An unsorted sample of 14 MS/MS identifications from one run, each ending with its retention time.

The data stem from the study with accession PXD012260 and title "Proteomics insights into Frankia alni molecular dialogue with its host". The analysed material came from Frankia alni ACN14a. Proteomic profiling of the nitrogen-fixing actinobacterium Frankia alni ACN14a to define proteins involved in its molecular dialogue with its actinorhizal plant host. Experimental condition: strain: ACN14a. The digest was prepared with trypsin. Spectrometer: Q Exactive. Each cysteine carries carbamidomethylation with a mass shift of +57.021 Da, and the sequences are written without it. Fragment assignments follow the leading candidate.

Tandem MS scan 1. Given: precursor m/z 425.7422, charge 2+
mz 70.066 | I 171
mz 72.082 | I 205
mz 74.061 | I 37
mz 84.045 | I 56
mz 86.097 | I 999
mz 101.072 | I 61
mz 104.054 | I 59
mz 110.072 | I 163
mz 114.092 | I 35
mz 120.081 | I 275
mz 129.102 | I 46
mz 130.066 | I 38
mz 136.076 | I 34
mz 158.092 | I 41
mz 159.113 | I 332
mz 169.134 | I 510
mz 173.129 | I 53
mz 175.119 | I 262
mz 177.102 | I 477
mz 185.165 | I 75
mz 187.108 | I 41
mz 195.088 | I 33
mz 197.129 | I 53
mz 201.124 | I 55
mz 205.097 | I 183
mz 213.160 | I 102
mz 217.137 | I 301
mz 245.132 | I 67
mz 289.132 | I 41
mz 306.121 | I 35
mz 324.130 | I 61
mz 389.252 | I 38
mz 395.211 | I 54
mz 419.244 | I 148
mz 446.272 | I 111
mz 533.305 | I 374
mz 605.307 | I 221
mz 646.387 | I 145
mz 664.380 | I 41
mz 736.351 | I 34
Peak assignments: 175.119: y1, 389.252: y3, 446.272: y4, 533.305: y5, 646.387: y6, 205.097: b2, 158.092: y1-NH3, 177.102: a2, 173.129: LS-CO internal, 201.124: LS internal, 74.061: imm(T), 86.097: imm(L/I), 120.081: imm(F)
Top candidate: GFLSGTIR
Probability: 99%
Eluted at 38.9 min

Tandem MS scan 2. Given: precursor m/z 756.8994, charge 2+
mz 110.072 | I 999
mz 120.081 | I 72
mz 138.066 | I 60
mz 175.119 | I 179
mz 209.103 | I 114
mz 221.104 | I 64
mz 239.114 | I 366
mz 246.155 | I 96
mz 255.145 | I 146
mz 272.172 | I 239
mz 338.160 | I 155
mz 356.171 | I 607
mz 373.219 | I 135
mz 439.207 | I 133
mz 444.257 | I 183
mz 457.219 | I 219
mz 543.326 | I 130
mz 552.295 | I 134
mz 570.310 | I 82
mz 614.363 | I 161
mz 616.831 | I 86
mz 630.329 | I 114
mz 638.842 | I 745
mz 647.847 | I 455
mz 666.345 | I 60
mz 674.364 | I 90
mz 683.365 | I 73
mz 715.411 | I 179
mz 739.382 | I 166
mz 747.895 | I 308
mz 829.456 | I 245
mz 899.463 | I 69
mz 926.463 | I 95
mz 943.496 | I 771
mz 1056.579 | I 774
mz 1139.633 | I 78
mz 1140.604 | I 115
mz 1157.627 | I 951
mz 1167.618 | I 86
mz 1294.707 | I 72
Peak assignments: 175.119: y1, 272.172: y2, 373.219: y3, 444.257: y4, 543.326: y5, 614.363: y6, 715.411: y7, 829.456: y8, 943.496: y9, 1056.579: y10, 1157.627: y11, 647.847: y12^2, 683.365: y13^2, 356.171: b3, 457.219: b4, 255.145: y2-NH3, 926.463: y9-NH3, 1140.604: y11-NH3, 638.842: y12-H2O^2, 674.364: y13-H2O^2, 338.160: b3-H2O, 439.207: b4-H2O, 552.295: b5-H2O, 747.895: precursor-H2O^2, 209.103: AH internal, 221.104: HT-H2O internal, 239.114: HT internal, 110.072: imm(H), 120.081: imm(F)
Top candidate: FAHTLNNTAVATPR
Probability: 99%
Eluted at 25.4 min

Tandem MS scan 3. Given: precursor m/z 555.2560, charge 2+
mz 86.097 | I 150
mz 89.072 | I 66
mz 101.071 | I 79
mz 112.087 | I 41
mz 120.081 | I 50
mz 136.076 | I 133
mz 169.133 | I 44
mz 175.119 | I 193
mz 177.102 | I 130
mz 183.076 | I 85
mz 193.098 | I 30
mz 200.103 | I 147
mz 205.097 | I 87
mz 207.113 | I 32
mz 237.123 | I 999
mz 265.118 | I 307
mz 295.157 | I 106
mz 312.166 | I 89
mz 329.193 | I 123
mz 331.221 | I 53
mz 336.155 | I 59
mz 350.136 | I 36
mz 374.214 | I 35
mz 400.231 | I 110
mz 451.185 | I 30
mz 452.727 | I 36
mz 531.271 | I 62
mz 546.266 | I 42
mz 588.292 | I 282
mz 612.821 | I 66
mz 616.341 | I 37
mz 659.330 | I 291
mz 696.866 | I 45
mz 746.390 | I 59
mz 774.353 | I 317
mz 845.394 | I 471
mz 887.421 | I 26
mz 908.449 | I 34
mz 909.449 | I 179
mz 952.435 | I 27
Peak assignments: 175.119: y1, 329.193: y3, 400.231: y4, 531.271: y5, 588.292: y6, 659.330: y7, 774.353: y8, 845.394: y9, 265.118: b2, 336.155: b3, 451.185: b4, 312.166: y3-NH3, 237.123: a2, 350.136: YAD internal, 112.087: imm(R-NH3), 136.076: imm(Y)
Top candidate: TYADAGMAPGR
Probability: 99%
Eluted at 23.1 min

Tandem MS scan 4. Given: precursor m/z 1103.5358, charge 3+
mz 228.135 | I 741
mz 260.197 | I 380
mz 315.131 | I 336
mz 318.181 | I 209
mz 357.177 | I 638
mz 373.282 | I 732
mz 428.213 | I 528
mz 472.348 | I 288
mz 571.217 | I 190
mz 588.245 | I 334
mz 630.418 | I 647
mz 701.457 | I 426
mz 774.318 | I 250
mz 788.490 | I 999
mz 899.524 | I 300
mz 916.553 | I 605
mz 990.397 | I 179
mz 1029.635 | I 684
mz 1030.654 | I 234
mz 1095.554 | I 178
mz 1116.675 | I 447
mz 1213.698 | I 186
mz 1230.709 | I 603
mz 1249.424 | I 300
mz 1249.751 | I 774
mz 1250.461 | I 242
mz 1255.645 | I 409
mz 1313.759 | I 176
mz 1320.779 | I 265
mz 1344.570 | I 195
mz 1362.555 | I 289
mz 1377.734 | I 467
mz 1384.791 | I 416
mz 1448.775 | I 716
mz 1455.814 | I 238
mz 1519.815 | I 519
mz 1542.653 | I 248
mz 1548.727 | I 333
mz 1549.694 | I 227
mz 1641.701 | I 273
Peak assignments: 260.197: y2, 373.282: y3, 472.348: y4, 630.418: y6, 701.457: y7, 788.490: y8, 916.553: y9, 1029.635: y10, 1116.675: y11, 1230.709: y12, 1377.734: y13, 1448.775: y14, 1519.815: y15, 228.135: b2, 357.177: b3, 428.213: b4, 588.245: b5, 774.318: b6, 990.397: b8, 1362.555: b12, 899.524: y9-NH3, 1213.698: y12-NH3, 1455.814: y15-CH4SO, 571.217: b5-NH3, 1344.570: b12-H2O, 315.131: GEQ internal
Top candidate: NLEACWTDGSDIGEQLAAM(+15.99)NSLQSAGTVLIK
Probability: 99%
Eluted at 57.5 min

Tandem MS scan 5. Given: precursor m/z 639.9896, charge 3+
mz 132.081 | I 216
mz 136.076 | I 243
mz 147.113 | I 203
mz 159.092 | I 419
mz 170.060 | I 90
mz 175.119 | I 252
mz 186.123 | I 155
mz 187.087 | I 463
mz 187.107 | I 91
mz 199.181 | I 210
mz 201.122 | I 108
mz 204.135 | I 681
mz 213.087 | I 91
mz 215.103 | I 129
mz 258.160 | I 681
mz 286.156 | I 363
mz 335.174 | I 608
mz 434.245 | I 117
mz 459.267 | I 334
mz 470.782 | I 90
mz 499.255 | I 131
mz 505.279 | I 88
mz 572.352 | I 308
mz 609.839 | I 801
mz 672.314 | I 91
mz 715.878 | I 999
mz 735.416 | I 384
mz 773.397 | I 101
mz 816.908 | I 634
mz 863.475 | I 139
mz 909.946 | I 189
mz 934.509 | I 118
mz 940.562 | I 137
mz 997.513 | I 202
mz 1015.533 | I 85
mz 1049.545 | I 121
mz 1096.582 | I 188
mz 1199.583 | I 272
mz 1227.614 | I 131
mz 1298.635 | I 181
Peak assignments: 147.113: y1, 204.135: y2, 335.174: y3, 434.245: y4, 505.279: y5, 609.839: y11^2, 715.878: y13^2, 773.397: y14^2, 816.908: y15^2, 909.946: y16^2, 286.156: b2, 186.123: y2-H2O, 187.107: y2-NH3, 258.160: a2, 213.087: DP internal, 159.092: imm(W)
Top candidate: VWSDPDLRAELMAVMGK
Probability: 99%
Eluted at 57.4 min

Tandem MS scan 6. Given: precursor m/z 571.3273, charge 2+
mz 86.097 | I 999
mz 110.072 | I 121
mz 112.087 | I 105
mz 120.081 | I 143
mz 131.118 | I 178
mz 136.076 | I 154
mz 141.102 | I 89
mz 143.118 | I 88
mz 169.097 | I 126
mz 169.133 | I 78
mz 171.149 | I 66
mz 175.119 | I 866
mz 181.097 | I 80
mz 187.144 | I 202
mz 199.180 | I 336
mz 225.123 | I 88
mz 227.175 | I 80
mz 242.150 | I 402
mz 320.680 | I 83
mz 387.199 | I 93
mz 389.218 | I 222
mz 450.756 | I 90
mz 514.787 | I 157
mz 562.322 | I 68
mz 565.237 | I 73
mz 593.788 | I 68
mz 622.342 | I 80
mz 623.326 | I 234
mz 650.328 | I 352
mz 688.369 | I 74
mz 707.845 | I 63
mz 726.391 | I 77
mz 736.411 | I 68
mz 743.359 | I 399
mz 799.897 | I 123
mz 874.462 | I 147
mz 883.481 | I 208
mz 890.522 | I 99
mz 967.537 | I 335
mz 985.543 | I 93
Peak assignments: 175.119: y1, 387.199: y3, 320.680: y5^2, 450.756: y7^2, 514.787: y8^2, 242.150: b2, 389.218: b3, 967.537: b8, 622.342: y5-H2O, 623.326: y5-NH3, 736.411: y6-NH3, 883.481: y7-NH3, 225.123: b2-NH3, 562.322: precursor-H2O^2, 86.097: imm(L/I), 112.087: imm(R-NH3), 120.081: imm(F)
Top candidate: IQFLPRPDR
Probability: 99%
Eluted at 34.5 min

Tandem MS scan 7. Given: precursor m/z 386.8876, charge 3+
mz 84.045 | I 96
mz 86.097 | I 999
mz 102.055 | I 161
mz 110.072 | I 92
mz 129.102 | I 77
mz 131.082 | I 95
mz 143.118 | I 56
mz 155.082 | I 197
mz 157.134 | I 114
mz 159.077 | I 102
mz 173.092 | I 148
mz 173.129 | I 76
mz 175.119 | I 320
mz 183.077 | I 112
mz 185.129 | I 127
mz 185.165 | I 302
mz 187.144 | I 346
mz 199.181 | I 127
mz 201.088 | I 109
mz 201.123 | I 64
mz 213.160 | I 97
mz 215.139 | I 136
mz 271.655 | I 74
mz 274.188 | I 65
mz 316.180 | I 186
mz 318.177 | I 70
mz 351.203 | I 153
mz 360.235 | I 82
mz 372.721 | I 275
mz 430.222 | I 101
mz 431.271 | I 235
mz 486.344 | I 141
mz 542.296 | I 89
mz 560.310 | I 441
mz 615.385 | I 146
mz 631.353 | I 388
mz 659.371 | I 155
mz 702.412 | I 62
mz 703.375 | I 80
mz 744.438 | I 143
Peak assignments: 360.235: y3, 431.271: y4, 560.310: y5, 631.353: y6, 316.180: y6^2, 744.438: y7, 372.721: y7^2, 201.088: b2, 129.102: y1-H2O, 271.655: y5-H2O^2, 183.077: b2-H2O, 102.055: a1, 173.092: a2, 157.134: IA-CO internal, 185.129: IA internal, 187.144: TI-CO internal, 215.139: TI internal, 84.045: imm(E-H2O), 86.097: imm(L/I)
Top candidate: EATIIAEAGRK
Probability: 99%
Eluted at 21.3 min

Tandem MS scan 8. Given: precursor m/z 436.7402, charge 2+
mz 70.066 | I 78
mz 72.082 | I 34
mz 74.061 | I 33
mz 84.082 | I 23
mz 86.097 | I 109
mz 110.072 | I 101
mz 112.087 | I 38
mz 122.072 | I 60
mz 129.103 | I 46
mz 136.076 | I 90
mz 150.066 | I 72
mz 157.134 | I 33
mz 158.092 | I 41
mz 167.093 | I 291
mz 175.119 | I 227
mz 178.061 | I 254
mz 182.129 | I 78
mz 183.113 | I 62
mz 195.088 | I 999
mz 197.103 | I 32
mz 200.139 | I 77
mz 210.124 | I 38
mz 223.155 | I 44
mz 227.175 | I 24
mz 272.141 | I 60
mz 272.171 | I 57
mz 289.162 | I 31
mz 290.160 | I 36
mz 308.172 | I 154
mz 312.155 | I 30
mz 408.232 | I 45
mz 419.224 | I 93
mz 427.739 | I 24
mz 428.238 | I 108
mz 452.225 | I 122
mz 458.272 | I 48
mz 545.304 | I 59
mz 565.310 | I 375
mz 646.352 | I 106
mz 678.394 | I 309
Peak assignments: 175.119: y1, 289.162: y2, 452.225: y3, 565.310: y4, 678.394: y5, 408.232: y6^2, 195.088: b2, 308.172: b3, 158.092: y1-NH3, 290.160: b3-H2O, 167.093: a2, 427.739: precursor-H2O^2, 227.175: IL internal, 86.097: imm(L/I), 110.072: imm(H), 112.087: imm(R-NH3), 136.076: imm(Y)
Top candidate: GHILYNR
Probability: 99%
Eluted at 15.1 min

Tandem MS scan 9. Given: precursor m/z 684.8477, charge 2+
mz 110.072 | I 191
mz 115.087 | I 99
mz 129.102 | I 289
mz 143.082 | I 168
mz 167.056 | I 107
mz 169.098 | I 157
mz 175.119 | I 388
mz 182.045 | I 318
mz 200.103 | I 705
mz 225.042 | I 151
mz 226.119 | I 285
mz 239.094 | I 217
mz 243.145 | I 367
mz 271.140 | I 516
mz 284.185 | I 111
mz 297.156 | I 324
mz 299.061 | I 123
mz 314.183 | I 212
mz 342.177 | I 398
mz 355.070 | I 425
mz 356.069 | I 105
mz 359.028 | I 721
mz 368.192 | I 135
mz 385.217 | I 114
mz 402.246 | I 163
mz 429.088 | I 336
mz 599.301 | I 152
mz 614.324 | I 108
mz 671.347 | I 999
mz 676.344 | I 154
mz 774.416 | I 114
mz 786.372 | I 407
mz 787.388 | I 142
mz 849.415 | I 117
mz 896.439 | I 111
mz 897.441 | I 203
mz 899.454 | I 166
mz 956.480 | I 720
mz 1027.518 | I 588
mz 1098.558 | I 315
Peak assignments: 175.119: y1, 402.246: y3, 614.324: y5, 671.347: y6, 786.372: y7, 899.454: y8, 956.480: y9, 1027.518: y10, 1098.558: y11, 143.082: b2, 200.103: b3, 271.140: b4, 342.177: b5, 385.217: y3-NH3, 115.087: a2, 243.145: a4, 314.183: a5
Top candidate: AAGAAAGLDGPDQVR
Probability: 99%
Eluted at 27.4 min

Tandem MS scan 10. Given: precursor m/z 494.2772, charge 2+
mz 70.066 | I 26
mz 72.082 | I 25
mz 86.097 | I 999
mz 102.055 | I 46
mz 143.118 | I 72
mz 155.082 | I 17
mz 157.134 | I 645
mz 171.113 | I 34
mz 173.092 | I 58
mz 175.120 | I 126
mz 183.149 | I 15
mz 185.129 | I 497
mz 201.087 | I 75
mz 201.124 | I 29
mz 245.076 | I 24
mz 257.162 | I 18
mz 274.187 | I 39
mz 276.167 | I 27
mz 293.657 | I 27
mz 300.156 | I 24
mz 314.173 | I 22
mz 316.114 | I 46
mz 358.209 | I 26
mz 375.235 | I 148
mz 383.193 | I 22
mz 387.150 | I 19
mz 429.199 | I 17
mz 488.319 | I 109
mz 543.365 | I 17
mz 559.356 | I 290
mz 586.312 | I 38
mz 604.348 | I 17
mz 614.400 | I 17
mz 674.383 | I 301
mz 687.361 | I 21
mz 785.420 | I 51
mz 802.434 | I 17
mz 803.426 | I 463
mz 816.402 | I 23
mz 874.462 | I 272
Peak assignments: 175.120: y1, 274.187: y2, 375.235: y3, 488.319: y4, 559.356: y5, 674.383: y6, 803.426: y7, 874.462: y8, 185.129: b2, 314.173: b3, 429.199: b4, 257.162: y2-NH3, 358.209: y3-NH3, 785.420: y7-H2O, 157.134: a2, 173.092: AE-CO internal, 201.087: AE internal, 201.124: TV internal, 245.076: ED internal, 300.156: DAL internal, 316.114: AED internal, 387.150: AEDA internal, 72.082: imm(V), 86.097: imm(L/I), 102.055: imm(E)
Top candidate: LAEDALTVR
Probability: 99%
Eluted at 33.0 min

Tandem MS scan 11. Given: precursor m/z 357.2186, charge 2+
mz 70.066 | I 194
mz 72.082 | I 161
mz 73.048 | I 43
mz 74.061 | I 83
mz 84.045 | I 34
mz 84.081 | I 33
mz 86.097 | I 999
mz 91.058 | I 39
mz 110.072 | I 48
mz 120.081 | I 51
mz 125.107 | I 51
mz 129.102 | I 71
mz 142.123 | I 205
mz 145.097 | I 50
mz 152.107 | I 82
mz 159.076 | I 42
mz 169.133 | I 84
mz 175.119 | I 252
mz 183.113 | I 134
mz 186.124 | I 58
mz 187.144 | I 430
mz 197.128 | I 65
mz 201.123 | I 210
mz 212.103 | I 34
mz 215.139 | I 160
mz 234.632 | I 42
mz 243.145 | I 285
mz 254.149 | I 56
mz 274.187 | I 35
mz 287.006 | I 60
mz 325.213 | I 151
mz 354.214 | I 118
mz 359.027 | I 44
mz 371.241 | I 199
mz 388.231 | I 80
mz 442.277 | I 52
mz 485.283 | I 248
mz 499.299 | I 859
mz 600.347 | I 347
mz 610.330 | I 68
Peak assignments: 175.119: y1, 274.187: y2, 371.241: y3, 442.277: y4, 499.299: y5, 600.347: y6, 215.139: b2, 354.214: y3-NH3, 197.128: b2-H2O, 254.149: b3-H2O, 187.144: a2, 159.076: TG internal, 70.066: imm(P), 72.082: imm(V), 74.061: imm(T), 86.097: imm(L/I)
Top candidate: LTGAPVR
Probability: 99%
Eluted at 16.4 min

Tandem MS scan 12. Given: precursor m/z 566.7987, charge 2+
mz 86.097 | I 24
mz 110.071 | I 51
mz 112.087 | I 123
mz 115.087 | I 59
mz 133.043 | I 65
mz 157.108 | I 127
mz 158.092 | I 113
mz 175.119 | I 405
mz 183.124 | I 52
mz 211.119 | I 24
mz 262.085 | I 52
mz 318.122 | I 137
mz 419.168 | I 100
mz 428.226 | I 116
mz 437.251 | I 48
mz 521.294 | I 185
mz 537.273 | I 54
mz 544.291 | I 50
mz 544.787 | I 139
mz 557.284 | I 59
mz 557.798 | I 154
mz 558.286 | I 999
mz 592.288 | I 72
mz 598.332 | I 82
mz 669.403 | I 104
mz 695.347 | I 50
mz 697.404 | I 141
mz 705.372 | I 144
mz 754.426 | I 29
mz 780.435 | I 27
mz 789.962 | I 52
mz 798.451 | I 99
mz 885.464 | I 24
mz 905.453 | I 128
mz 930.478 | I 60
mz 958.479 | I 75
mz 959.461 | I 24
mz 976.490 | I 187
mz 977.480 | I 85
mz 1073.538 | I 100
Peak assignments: 175.119: y1, 592.288: y5, 705.372: y6, 905.453: y8, 976.490: y9, 428.226: b4, 598.332: b6, 697.404: b7, 798.451: b8, 958.479: b9, 157.108: y1-H2O, 158.092: y1-NH3, 318.122: y2-NH3, 419.168: y3-NH3, 959.461: y9-NH3, 211.119: b2-NH3, 780.435: b8-H2O, 669.403: a7, 930.478: a9, 557.798: precursor-H2O^2, 558.286: precursor-NH3^2, 262.085: TC internal, 86.097: imm(L/I), 112.087: imm(R-NH3), 133.043: imm(C(cam))
Top candidate: RAAELGVTCR
Probability: 99%
Eluted at 16.6 min

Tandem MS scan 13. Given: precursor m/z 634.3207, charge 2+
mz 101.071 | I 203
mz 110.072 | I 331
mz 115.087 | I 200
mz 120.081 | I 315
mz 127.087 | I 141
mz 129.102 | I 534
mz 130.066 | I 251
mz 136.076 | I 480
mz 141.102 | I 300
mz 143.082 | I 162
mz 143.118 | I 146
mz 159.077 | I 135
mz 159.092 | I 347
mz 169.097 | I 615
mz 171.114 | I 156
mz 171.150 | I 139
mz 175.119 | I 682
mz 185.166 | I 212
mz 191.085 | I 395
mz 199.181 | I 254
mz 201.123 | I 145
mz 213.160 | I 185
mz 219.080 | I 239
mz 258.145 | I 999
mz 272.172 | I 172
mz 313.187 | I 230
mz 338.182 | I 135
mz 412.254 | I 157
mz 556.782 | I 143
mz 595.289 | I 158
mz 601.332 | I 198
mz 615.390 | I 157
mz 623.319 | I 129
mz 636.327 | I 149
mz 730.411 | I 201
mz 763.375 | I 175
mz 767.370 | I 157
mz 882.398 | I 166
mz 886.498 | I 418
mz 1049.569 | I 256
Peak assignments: 175.119: y1, 615.390: y5, 730.411: y6, 886.498: y8, 1049.569: y9, 219.080: b2, 191.085: a2, 136.076: imm(Y)
Top candidate: M(+15.99)AYGVDLLVDR
Probability: 99%
Eluted at 50.9 min

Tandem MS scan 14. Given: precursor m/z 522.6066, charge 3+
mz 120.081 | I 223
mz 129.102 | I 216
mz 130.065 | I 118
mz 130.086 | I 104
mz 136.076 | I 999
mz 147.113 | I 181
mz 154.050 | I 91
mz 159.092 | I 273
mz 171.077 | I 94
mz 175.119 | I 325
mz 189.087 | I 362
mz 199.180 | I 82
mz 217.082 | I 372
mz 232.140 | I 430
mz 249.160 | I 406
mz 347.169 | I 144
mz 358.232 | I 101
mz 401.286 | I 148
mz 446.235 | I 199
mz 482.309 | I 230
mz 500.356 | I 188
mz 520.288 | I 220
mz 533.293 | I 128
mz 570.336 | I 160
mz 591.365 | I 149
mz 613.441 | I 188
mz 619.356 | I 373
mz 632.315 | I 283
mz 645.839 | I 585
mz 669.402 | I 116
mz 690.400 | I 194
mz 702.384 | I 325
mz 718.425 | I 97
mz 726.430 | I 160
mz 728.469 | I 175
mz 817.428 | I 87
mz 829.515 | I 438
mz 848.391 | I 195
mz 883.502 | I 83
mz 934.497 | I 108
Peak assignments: 175.119: y1, 232.140: y2, 347.169: y3, 446.235: y4, 632.315: y5, 848.391: y7, 520.288: b4, 619.356: b5, 718.425: b6, 934.497: b8, 591.365: a5, 136.076: imm(Y), 159.092: imm(W)
Top candidate: RISYVVSEWVDGR
Probability: 99%
Eluted at 45.4 min